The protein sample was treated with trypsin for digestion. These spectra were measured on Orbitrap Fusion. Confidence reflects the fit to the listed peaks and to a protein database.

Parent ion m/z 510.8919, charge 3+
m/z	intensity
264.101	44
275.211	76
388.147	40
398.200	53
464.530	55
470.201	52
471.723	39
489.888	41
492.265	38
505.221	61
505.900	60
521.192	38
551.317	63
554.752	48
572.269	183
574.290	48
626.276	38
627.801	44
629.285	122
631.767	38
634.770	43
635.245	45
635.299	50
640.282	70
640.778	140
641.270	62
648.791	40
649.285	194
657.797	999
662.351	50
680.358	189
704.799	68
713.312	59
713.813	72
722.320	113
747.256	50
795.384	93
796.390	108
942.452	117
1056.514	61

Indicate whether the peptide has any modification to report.
None to report.

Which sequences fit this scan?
{"SEGNSNFDEFEKK": "firm"}

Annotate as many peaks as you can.
275.211: y2+; 551.317: y4+; 680.358: y5+; 795.384: y6+; 398.200: y6++; 942.452: y7+; 471.723: y7++; 1056.514: y8+; 572.269: y9++; 629.285: y10++; 657.797: y11++; 722.320: y12++; 388.147: b4+; 662.351: y5-H2O+; 648.791: y11-H2O++; 649.285: y11-NH3++; 713.312: y12-H2O++; 713.813: y12-NH3++; 505.221: p-NH3+++

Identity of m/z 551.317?
m/z 551.317, ion y4+, the last 4 residues (FEKK), charge 1+.

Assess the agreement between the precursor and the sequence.
m/z (calc) = 510.8951; error = -6.2 ppm.